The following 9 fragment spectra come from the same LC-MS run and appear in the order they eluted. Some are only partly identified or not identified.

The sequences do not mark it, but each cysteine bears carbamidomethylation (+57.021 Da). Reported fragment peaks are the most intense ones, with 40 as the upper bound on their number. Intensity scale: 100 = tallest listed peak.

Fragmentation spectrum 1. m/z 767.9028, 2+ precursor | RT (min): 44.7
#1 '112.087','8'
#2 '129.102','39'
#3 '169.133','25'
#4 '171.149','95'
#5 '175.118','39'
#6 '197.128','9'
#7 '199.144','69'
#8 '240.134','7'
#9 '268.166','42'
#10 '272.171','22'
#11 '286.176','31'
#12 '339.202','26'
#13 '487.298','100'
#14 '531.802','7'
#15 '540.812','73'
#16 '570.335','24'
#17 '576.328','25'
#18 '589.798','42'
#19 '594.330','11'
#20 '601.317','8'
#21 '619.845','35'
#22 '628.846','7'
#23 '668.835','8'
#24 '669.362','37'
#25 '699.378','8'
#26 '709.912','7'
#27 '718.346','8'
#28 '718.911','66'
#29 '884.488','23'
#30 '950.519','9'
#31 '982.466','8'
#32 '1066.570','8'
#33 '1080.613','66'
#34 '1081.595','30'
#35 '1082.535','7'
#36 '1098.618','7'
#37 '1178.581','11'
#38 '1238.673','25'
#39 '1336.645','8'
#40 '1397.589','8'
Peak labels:
m/z 175.118: y_1
m/z 487.298: y_4
m/z 982.466: y_8
m/z 1178.581: y_10
m/z 589.798: y_10²⁺
m/z 1336.645: y_12
m/z 668.835: y_12²⁺
m/z 199.144: b_2
m/z 286.176: b_3
m/z 570.335: y_5-H3PO4
m/z 699.378: y_6-H3PO4
m/z 884.488: y_8-H3PO4
m/z 1080.613: y_10-H3PO4
m/z 540.812: y_10-H3PO4²⁺
m/z 576.328: y_11-H3PO4²⁺
m/z 1238.673: y_12-H3PO4
m/z 619.845: y_12-H3PO4²⁺
m/z 268.166: b_3-H2O
m/z 339.202: b_4-H2O
m/z 950.519: b_10-H3PO4
m/z 171.149: a_2
m/z 718.911: prec-H3PO4²⁺
m/z 169.133: int. PV-CO
m/z 197.128: int. PV
m/z 112.087: immonium R-NH3
Best match: VVSAPVGKET[Phospho]PSKR
Estimated confidence: 99%
Modified residues: phosphorylation on T10 | Calculated monoisotopic mass: 1533.7916 Da | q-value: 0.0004 | Residues the ladder does not order: P5-V6, G7-T10, P11-K13

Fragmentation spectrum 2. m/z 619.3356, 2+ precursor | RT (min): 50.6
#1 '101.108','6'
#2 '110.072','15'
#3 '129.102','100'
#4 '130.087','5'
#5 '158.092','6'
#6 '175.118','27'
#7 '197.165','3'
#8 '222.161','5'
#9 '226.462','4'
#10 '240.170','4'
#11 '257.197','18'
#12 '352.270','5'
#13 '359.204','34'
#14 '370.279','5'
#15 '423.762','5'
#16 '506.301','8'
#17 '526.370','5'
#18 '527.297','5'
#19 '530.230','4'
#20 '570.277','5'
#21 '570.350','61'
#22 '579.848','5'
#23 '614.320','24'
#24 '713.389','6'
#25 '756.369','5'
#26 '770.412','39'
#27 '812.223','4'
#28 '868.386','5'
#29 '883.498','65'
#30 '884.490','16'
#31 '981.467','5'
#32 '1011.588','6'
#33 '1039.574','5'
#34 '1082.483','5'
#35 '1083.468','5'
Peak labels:
m/z 175.118: y_1
m/z 359.204: y_3
m/z 868.386: y_8
m/z 981.467: y_9
m/z 257.197: b_2
m/z 370.279: b_3
m/z 526.370: b_5
m/z 158.092: y_1-NH3
m/z 527.297: y_5-H3PO4
m/z 614.320: y_6-H3PO4
m/z 713.389: y_7-H3PO4
m/z 770.412: y_8-H3PO4
m/z 883.498: y_9-H3PO4
m/z 1011.588: y_10-H3PO4
m/z 506.301: y_10-H3PO4²⁺
m/z 240.170: b_2-NH3
m/z 352.270: b_3-H2O
m/z 101.108: a_1
m/z 570.350: prec-H3PO4²⁺
Best match: KKLGVSVS[Phospho]PSR
Estimated confidence: 90%
Lower-ranked matches: KKLGVS[Phospho]VSPSR - 5%
Same sequence; the site is what is uncertain.
Modified residues: phosphorylation on S8 | Calculated monoisotopic mass: 1236.6591 Da | Residues the ladder does not order: G4-V5, S6-S8, P9-S10

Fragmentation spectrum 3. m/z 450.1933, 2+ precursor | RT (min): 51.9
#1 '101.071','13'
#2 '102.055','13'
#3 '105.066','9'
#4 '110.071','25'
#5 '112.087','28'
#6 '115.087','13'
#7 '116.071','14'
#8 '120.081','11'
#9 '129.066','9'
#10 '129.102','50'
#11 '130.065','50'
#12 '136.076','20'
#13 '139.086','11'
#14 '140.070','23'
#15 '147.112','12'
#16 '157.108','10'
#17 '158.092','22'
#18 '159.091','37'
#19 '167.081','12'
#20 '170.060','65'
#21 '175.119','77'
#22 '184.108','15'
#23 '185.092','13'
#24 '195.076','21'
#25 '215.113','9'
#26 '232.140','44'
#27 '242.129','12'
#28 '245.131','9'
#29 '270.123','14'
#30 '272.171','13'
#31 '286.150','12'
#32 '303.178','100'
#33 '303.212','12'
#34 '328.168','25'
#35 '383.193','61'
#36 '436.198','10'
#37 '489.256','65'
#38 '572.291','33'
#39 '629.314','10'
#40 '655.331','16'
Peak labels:
m/z 175.119: y_1
m/z 232.140: y_2
m/z 303.178: y_3
m/z 489.256: y_4
m/z 245.131: y_4²⁺
m/z 157.108: y_1-H2O
m/z 158.092: y_1-NH3
m/z 215.113: y_2-NH3
m/z 286.150: y_3-NH3
m/z 572.291: y_5-H3PO4
m/z 101.071: a_1
m/z 129.066: int. AG
m/z 112.087: immonium R-NH3
m/z 159.091: immonium W
Best match: QTT[Phospho]WAGR
Estimated confidence: 60%
Lower-ranked matches: QT[Phospho]TWAGR - 40%
Same sequence; the site is what is uncertain.

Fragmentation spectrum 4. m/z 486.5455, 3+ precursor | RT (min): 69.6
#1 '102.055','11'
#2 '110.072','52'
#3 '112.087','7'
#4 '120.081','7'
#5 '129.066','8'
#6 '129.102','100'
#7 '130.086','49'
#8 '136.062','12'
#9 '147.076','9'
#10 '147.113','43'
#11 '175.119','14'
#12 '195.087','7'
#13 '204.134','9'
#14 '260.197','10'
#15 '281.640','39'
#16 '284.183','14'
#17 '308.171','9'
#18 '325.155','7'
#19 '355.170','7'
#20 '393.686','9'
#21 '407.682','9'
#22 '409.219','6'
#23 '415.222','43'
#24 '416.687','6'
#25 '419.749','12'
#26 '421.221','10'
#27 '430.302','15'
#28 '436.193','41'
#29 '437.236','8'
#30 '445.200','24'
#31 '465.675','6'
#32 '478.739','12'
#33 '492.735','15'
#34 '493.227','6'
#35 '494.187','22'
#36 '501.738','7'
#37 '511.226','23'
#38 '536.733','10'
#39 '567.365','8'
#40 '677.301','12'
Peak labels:
m/z 147.113: y_1
m/z 260.197: y_2
m/z 430.302: y_4
m/z 567.365: y_5
m/z 284.183: y_5²⁺
m/z 129.102: y_1-H2O
m/z 130.086: y_1-NH3
m/z 355.170: b_3-H3PO4
m/z 465.675: b_8-H3PO4²⁺
m/z 494.187: b_9-H3PO4²⁺
m/z 308.171: int. HGL
m/z 102.055: immonium E
m/z 110.072: immonium H
m/z 112.087: immonium R-NH3
Best match: S[Phospho]RESS[Phospho]PSHGLLK
Estimated confidence: 50%
Lower-ranked matches: SRES[Phospho]S[Phospho]PSHGLLK - 25%; S[Phospho]RES[Phospho]SPSHGLLK - 15%; S[Phospho]RESSPS[Phospho]HGLLK - 5%
Same sequence; the site is what is uncertain.

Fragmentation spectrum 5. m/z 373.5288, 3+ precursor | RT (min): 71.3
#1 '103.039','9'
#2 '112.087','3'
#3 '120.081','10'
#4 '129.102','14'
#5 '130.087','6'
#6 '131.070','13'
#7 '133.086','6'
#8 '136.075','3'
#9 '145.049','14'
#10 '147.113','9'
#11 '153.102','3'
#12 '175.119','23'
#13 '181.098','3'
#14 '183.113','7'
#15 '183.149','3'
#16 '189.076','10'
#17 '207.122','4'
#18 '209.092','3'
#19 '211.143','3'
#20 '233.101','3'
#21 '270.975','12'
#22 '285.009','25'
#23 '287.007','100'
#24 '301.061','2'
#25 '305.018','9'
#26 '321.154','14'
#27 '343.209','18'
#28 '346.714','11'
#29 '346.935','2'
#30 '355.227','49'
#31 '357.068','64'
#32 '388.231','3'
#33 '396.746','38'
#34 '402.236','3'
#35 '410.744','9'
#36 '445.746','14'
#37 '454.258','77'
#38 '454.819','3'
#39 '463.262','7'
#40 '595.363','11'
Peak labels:
m/z 175.119: y_1
m/z 343.209: y_3
m/z 355.227: y_6²⁺
m/z 595.363: y_5-NH3
m/z 346.714: y_6-NH3²⁺
m/z 396.746: y_7-H3PO4²⁺
m/z 454.258: y_8-H3PO4²⁺
m/z 388.231: b_7-H3PO4²⁺
m/z 112.087: immonium R-NH3
Best match: LDT[Phospho]PLRPAR
Estimated confidence: 99%
Modified residues: phosphorylation on T3 | Calculated monoisotopic mass: 1117.5645 Da | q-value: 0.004 | Residues the ladder does not order: L1-T3, P4-R6, P7-A8

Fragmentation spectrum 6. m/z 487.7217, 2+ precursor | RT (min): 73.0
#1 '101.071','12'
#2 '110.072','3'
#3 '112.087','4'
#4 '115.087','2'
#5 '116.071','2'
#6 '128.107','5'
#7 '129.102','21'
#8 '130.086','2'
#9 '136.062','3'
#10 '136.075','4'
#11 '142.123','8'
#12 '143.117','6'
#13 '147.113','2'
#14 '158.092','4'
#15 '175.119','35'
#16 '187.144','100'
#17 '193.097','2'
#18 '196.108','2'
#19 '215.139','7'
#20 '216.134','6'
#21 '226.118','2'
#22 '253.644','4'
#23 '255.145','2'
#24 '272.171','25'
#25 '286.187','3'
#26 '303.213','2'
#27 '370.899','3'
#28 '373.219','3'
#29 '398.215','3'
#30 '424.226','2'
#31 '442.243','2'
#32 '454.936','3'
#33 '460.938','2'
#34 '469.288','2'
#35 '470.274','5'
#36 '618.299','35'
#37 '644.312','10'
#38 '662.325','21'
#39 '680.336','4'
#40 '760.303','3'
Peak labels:
m/z 175.119: y_1
m/z 272.171: y_2
m/z 760.303: y_6
m/z 215.139: b_2
m/z 158.092: y_1-NH3
m/z 255.145: y_2-NH3
m/z 442.243: y_4-H3PO4
m/z 662.325: y_6-H3PO4
m/z 187.144: a_2
m/z 112.087: immonium R-NH3
m/z 136.075: immonium Y
Best match: TIGYTS[Phospho]PR
Estimated confidence: 80%
Lower-ranked matches: TIGYT[Phospho]SPR - 15%
Same sequence; the site is what is uncertain.

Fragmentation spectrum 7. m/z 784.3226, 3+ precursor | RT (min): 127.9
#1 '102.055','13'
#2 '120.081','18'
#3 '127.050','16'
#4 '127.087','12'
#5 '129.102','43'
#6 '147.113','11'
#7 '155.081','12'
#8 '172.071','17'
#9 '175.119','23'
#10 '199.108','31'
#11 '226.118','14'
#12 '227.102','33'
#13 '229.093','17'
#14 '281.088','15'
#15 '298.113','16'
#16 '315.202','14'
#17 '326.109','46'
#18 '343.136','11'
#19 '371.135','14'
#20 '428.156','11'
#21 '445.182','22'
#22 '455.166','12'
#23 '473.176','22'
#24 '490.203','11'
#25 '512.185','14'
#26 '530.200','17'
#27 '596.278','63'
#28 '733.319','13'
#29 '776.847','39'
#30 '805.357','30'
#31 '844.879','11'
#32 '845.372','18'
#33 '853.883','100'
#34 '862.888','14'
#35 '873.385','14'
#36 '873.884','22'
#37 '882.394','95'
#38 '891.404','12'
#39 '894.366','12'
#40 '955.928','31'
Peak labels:
m/z 175.119: y_1
m/z 596.278: y_6
m/z 172.071: b_3
m/z 229.093: b_4
m/z 343.136: b_5
m/z 490.203: b_6
m/z 894.366: y_10-H3PO4
m/z 776.847: y_16-H3PO4²⁺
m/z 805.357: y_17-H3PO4²⁺
m/z 853.883: y_18-H3PO4²⁺
m/z 882.394: y_19-H3PO4²⁺
m/z 955.928: y_20-H3PO4²⁺
m/z 326.109: b_5-NH3
m/z 473.176: b_6-NH3
m/z 530.200: b_7-NH3
m/z 127.087: int. GP-CO
m/z 155.081: int. GP
m/z 120.081: immonium F
Best match: GGGGNFGPGPGSNFRGGS[Phospho]DGYGSGR
Estimated confidence: 75%
Lower-ranked matches: GGGGNFGPGPGS[Phospho]NFRGGSDGYGSGR - 10%
Same sequence; the site is what is uncertain.

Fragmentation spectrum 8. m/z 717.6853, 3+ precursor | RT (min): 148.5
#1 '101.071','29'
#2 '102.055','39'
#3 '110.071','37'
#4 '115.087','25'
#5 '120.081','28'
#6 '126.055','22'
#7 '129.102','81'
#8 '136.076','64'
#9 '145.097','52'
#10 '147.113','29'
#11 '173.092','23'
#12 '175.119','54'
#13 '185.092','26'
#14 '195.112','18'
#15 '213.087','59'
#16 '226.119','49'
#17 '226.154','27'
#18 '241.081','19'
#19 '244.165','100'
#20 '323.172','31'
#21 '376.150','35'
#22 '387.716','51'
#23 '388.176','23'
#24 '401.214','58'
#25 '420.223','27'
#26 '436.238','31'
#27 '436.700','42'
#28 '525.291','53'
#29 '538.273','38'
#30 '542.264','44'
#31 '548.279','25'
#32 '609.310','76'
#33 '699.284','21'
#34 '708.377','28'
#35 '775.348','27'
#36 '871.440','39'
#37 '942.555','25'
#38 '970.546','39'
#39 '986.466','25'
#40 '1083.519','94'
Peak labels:
m/z 175.119: y_1
m/z 401.214: y_3
m/z 538.273: y_4
m/z 609.310: y_5
m/z 708.377: y_6
m/z 871.440: y_7
m/z 986.466: y_8
m/z 1083.519: y_9
m/z 542.264: y_9²⁺
m/z 185.092: b_2
m/z 775.348: b_7
m/z 388.176: b_7²⁺
m/z 436.700: b_8²⁺
m/z 387.716: b_8-H3PO4²⁺
m/z 436.238: b_9-H3PO4²⁺
m/z 970.546: b_10-H3PO4
m/z 195.112: int. PP
m/z 213.087: int. PD
m/z 376.150: int. PDY
m/z 102.055: immonium E
m/z 110.071: immonium H
m/z 136.076: immonium Y
Best match: SPAS[Phospho]PRVPPVPDYVAHPER
Estimated confidence: 80%
Lower-ranked matches: S[Phospho]PASPRVPPVPDYVAHPER - 15%
Same sequence; the site is what is uncertain.

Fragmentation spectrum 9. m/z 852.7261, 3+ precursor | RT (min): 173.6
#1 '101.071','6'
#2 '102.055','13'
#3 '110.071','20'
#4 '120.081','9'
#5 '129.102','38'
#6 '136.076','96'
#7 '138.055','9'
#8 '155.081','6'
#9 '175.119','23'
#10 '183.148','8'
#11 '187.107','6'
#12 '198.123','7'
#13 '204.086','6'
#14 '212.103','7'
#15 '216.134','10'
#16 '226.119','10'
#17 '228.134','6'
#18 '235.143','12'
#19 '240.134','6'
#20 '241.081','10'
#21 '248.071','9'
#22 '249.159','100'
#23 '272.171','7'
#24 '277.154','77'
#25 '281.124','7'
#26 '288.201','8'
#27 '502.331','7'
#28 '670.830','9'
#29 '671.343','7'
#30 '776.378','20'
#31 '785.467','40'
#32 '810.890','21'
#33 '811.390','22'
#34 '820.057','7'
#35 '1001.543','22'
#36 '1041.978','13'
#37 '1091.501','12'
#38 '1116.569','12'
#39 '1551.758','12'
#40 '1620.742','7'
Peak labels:
m/z 175.119: y_1
m/z 288.201: y_2
m/z 502.331: y_4
m/z 785.467: y_6
m/z 1001.543: y_8
m/z 1116.569: y_9
m/z 670.830: y_11²⁺
m/z 1551.758: y_13
m/z 776.378: y_13²⁺
m/z 277.154: b_2
m/z 810.890: y_14-H3PO4²⁺
m/z 1041.978: y_18-H3PO4²⁺
m/z 249.159: a_2
m/z 820.057: prec-H3PO4³⁺
m/z 187.107: int. VS
m/z 198.123: int. SK-H2O
m/z 212.103: int. PN
m/z 216.134: int. SK
m/z 248.071: int. SC
m/z 102.055: immonium E
m/z 110.071: immonium H
m/z 136.076: immonium Y
m/z 811.390: y_14-H3PO4²⁺ M+1
Best match: LYVSCSKS[Phospho]PNSHDSEPWTLLR
Estimated confidence: 95%
Modified residues: phosphorylation on S8 | Calculated monoisotopic mass: 2555.1516 Da | Residues the ladder does not order: L1-Y2, V3-S8, P9-N10, S11-H12, S14-E15, P16-W17, T18-L19

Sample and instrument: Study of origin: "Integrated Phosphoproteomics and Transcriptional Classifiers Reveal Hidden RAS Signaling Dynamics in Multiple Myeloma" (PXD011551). Organism of origin: Homo sapiens. Sample conditions: health: multiple myeloma; strain: AMO-1; extract: phosphopeptide enrichment (Fe3+-IMAC). Enzyme used for proteolysis: trypsin. Spectra from Q Exactive Plus, fragmentation method HCD.